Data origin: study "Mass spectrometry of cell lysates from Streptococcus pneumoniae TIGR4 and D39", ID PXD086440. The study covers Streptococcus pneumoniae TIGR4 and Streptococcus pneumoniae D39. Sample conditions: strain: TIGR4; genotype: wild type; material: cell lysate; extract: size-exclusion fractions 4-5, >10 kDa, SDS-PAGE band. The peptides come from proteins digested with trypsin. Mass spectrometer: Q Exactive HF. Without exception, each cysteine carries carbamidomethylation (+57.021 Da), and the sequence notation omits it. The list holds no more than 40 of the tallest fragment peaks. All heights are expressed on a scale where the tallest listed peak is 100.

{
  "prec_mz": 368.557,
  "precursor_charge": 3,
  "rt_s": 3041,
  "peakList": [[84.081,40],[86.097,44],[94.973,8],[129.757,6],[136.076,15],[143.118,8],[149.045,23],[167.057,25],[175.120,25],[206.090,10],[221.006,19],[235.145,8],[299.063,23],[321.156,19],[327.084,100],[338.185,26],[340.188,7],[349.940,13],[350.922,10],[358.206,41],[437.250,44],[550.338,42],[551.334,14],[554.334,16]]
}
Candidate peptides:
1. KTGAPVLVYR, probability 99%
Modifications: none
Molecular formula: C51H86N14O13
Theoretical neutral mass: 1102.6499 Da
Share of listed intensity explained: 53%
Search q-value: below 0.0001
Measured neutral mass: 1102.649 Da
Ions assigned: 175.12 [y1], 338.19 [y2], 437.25 [y3], 550.34 [y4], 358.21 [b4], 554.33 [b6], 321.16 [y2-17], 84.08 [imm(K-17)], 86.10 [imm(L/I)], 136.08 [imm(Y)]